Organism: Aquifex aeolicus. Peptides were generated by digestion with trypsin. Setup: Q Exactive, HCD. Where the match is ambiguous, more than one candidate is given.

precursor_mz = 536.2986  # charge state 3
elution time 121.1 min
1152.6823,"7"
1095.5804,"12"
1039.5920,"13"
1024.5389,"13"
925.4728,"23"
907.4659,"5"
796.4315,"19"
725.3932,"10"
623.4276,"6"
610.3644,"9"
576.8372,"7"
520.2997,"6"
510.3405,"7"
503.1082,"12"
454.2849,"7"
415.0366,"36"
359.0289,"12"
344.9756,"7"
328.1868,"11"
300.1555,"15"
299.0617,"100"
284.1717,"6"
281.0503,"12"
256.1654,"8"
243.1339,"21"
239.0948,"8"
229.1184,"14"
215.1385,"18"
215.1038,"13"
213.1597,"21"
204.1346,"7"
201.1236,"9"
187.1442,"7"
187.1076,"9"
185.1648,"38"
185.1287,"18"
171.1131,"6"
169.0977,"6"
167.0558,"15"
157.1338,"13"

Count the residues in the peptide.
A total of 16 residues.

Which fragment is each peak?
- 204.1346: y2
- 610.3644: y6
- 725.3932: y7
- 796.4315: y8
- 925.4728: y9
- 1024.5389: y10
- 1095.5804: y11
- 215.1038: b2
- 328.1868: b3
- 907.4659: y9-H2O
- 187.1076: a2
- 256.1654: internal ALA
- 300.1555: internal DLA

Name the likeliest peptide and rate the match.
VDLALAVEADGVHIGK
Est. probability: 0.99
Also possible: nothing close